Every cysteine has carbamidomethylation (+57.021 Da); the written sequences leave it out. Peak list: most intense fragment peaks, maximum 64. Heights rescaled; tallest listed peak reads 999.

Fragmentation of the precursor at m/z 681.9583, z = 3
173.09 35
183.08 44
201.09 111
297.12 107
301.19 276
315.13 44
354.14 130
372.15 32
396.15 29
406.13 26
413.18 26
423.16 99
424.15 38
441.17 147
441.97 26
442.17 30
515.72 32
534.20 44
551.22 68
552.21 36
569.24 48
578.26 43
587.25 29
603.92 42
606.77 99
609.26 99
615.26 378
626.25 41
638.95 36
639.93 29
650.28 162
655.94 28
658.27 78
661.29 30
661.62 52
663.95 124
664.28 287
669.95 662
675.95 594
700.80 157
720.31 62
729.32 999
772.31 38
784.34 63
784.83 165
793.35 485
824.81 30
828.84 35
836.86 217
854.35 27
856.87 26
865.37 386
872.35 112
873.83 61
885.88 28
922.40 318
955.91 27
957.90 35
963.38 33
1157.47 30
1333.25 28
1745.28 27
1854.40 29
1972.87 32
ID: EANGSQGTSGSANDSQHDPGK (prob. 99%)
Theoretical neutral mass: 2042.8526 Da
Bond coverage: 11 of 20
Observed mass: 2042.853 Da
Labelled peaks:
ion	m/z
a2	173.09
b2-18	183.08
b2	201.09
b3-18	297.12
y3	301.19
b3	315.13
b4-18	354.14
b4	372.15
b5-18	441.17
b6-18	569.24
y11^2	578.26
b6	587.25
y12^2	606.77
y19^3	615.26
b7-18	626.25
y20^3	638.95
y13^2	650.28
precursor-18^3	675.95
y14^2	700.80
y15-18^2	720.31
y15^2	729.32
y16-18^2	784.34
y16-17^2	784.83
y16^2	793.35
y17^2	836.86
y18-17^2	856.87
y18^2	865.37
b18^2	872.35
y19^2	922.40
y20^2	957.90

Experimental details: Sample details: run type: standard. Fragmentation by HCD. Origin: chemical peptide synthesis.